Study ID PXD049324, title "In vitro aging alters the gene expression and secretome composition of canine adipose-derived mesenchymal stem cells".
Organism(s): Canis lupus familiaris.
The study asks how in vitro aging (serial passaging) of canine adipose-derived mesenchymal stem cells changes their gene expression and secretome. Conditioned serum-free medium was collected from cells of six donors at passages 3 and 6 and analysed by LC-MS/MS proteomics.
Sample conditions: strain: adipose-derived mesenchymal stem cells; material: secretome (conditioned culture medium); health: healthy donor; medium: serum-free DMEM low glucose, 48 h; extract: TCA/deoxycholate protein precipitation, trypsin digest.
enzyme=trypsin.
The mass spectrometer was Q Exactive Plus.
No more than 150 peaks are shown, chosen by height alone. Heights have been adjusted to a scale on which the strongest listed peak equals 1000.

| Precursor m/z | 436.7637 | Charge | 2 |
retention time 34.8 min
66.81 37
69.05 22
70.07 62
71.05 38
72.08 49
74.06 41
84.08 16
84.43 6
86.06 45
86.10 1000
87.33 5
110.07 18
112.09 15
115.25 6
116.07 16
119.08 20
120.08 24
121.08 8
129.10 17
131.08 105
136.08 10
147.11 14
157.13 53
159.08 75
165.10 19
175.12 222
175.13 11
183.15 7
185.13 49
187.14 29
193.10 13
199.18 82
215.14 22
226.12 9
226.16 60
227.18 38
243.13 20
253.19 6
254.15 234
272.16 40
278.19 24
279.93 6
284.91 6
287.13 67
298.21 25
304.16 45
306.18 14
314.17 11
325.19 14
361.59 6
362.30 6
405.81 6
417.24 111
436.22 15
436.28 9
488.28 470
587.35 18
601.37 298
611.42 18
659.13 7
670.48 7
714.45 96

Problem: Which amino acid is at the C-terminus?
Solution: It is arginine (R).

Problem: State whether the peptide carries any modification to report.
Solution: No, there is none to report.

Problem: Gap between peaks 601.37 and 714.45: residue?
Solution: That is a gap of 113.08, so it matches leucine or isoleucine (L/I) (residue mass 113.08).

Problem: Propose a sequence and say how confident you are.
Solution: GTLLAIER (99%)

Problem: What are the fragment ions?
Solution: imm T (74.06), imm L/I (86.10), imm R-NH3 (112.09), a2 (131.08), LA-CO internal (157.13), b2 (159.08), y1 (175.12), LA internal (185.13), TL-CO internal (187.14), LL-CO internal (199.18), TL internal (215.14), LL internal (227.18), IE internal (243.13), b3-H2O (254.15), b3 (272.16), y2-NH3 (287.13), LLA internal (298.21), y2 (304.16), AIE internal (314.17), y3 (417.24), y4 (488.28), y5 (601.37), y6 (714.45)

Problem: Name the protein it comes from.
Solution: Thrombospondin-1 (THBS1, A0A8I3PPU8), residues 390 to 397 (other genes whose proteins hold it: 2).

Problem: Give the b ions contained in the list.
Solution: b2 and b3.